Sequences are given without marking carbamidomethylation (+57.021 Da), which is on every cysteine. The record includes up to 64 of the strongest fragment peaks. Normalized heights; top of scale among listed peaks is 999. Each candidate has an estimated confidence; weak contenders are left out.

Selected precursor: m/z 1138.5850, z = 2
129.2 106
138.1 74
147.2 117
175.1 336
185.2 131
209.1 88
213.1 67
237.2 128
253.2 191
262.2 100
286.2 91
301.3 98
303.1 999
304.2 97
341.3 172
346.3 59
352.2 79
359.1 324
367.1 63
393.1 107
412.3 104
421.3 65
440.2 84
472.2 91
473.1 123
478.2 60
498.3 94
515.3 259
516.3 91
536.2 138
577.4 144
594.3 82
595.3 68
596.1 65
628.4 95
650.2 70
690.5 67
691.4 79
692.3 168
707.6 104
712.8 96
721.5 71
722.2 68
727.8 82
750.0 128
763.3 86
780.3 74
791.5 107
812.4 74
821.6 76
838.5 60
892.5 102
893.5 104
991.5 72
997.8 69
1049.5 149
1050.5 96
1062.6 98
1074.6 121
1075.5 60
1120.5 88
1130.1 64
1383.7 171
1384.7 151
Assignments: none
Matches: unassigned

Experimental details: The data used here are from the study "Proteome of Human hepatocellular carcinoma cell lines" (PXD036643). In terms of species, the sample is from Homo sapiens. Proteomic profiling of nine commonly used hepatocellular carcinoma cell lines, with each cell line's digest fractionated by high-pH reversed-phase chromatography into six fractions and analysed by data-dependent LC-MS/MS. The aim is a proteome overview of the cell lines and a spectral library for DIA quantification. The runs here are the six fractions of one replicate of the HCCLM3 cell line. Experimental condition: run type: fraction series; strain: HCCLM3; material: cultured cells; health: hepatocellular carcinoma; medium: DMEM with 10% fetal bovine serum; extract: whole-cell lysate tryptic peptides, high-pH reversed-phase fractionated; fraction: 4. enzyme=trypsin. Acquisition: HCD on Q Exactive HF. The fragment scans are low resolution (about ±0.5 m/z).